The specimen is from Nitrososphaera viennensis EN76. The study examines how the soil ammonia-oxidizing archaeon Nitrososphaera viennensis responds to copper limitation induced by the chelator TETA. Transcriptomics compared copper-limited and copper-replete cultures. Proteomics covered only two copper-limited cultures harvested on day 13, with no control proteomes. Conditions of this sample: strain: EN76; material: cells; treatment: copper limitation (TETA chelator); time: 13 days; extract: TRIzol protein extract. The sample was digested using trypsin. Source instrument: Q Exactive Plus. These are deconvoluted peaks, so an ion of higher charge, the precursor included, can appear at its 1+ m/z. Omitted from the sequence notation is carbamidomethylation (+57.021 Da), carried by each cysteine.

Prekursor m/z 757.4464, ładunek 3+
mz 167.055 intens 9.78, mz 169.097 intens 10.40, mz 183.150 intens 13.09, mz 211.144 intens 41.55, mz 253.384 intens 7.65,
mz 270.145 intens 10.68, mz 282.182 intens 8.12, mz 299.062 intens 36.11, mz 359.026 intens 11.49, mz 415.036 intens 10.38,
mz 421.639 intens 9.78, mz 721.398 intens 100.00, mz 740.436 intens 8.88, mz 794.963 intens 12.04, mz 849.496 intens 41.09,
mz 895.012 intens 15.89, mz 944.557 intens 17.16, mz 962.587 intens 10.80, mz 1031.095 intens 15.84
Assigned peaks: y6 (721.398); y7 +K (849.496); y8 +I (962.587); y14++ (794.963); y16++ +TV (895.012); y17++ +V (944.557); b2 +LP (211.144); b3 +A (282.182); a2 (183.150); PA internal (169.097); PAT internal (270.145)
Top candidate: LPATVTVEGNKVVIKPYGTRK
Match confidence: 90%
Not ruled out: none found
Theoretical neutral mass: 2269.3158 Da
Error: +0.7 ppm
Share of listed intensity explained: 72%
From protein: Large ribosomal subunit protein uL6 (rpl6p, A0A060HGG4)
Species: Nitrososphaera viennensis